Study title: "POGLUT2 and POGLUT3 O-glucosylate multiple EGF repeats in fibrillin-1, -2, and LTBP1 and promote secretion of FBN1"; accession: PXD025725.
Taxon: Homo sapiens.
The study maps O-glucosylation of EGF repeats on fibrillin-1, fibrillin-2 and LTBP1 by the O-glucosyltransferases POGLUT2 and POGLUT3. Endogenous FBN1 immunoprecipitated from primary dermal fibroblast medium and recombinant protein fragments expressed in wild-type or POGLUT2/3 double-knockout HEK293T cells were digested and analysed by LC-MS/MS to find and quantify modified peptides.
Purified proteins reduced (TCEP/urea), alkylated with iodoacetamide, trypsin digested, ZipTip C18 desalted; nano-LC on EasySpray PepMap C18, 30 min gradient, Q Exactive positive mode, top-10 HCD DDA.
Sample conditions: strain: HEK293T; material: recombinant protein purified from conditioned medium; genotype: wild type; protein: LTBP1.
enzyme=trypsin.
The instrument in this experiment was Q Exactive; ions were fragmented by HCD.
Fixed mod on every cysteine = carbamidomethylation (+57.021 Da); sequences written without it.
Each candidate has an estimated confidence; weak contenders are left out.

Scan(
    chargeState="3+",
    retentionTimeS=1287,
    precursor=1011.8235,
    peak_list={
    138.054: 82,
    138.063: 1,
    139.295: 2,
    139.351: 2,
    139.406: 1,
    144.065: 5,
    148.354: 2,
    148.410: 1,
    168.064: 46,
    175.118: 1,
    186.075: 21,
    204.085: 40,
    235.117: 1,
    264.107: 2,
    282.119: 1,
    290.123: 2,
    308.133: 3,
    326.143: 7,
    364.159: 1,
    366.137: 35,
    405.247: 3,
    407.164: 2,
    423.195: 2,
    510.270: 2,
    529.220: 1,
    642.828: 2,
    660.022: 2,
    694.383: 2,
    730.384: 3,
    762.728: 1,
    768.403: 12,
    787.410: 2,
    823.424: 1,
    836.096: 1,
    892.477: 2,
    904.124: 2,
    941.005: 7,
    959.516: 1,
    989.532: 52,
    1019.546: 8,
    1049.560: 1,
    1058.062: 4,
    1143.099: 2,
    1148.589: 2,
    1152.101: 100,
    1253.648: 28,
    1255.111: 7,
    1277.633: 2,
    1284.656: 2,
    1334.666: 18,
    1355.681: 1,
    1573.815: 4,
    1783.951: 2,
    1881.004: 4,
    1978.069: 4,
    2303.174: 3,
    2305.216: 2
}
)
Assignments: 1152.101 is Y0++; 138.054 is ox HexNAc fragment; 989.532 is y18++; 168.064 is ox HexNAc-2H2O; 204.085 is ox HexNAc; 366.137 is ox HexHexNAc; 1253.648 is Y1++; 186.075 is ox HexNAc-H2O; 768.403 is Y0+++; 1019.546 is y9+; 326.143 is b3+; 941.005 is y17++; 144.065 is ox HexNAc fragment; 1573.815 is y14+; 1881.004 is y17+; 1978.069 is y18+; 1058.062 is y19++; 308.133 is b3-H2O+; 730.384 is b7+; 2303.174 is Y0+; 405.247 is int(PPPL); 694.383 is y6+; 1148.589 is y10+; 892.477 is y16++; 1277.633 is y11+; 1284.656 is b12+; 660.022 is y18+++; 510.270 is y4+; 787.410 is y14++; 1783.951 is y16+; 642.828 is b12++; 423.195 is b4+; 823.424 is y7+; 235.117 is int(HP); 836.096 is Y1+++; 175.118 is y1+
Plausible peptides:
1. STHPPPLPAKEEPVEALTFSR plus O-linked sugar of composition HexNAc2Hex2 (+730.264 Da), site not determined | probable, 90%
Observed mass: 3032.449 Da